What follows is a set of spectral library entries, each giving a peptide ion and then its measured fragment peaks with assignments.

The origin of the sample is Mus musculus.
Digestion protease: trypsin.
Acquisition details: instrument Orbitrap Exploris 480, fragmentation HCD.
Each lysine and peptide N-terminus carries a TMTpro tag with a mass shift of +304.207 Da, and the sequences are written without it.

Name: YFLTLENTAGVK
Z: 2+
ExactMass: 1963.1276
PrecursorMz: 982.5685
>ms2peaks
149.548 <0.04>
150.530 <0.04>
161.001 <0.04>
178.165 <0.05>
179.169 <0.06>
226.632 <0.98>
226.640 <0.28>
230.169 <0.08>
232.176 <0.15>
233.179 <0.27>
233.186 <0.05>
248.306 <0.04>
305.212 <0.32> <tag ion>
440.281 <0.34> <a1>
451.318 <0.75> <y1>
468.276 <1.00> <b1>
550.387 <0.20> <y2>
587.350 <0.17> <a2>
607.407 <0.72> <y3>
615.344 <0.84> <b2>
678.444 <0.51> <y4>
700.434 <0.16> <a3>
728.427 <0.69> <b3>
733.402 <0.05>
743.390 <0.04>
779.494 <0.30> <y5>
785.450 <0.13>
801.481 <0.04> <a4>
811.465 <0.20> <b4-H2O>
829.475 <0.62> <b4>
893.535 <0.38> <y6>
914.566 <0.05> <a5>
924.545 <0.19> <b5-H2O>
942.559 <0.28> <b5>
1004.567 <0.08> <y7-H2O>
1022.577 <0.34> <y7>
1043.605 <0.05> <a6>
1071.601 <0.37> <b6>
1091.439 <0.04>
1100.623 <0.05>
1135.662 <0.17> <y8>
1157.650 <0.06> <a7>
1178.712 <0.05>
1185.638 <0.18> <b7>
1236.710 <0.25> <y9>
1268.680 <0.08> <b8-H2O>
1286.693 <0.11> <b8>
1323.684 <0.04>
1339.721 <0.06> <b9-H2O>
1349.789 <0.09> <y10>
1357.730 <0.13> <b9>
1397.736 <0.05>
1414.750 <0.15> <b10>
1485.824 <0.05> <a11>
1492.080 <0.04>
1496.864 <0.08> <y11>
1513.819 <0.11> <b11>
1659.927 <0.05>
1784.990 <0.06>
1785.966 <0.08>
1786.972 <0.11>
1802.007 <0.06>
1802.993 <0.30>
1907.286 <0.05>
END
Confidence: 99%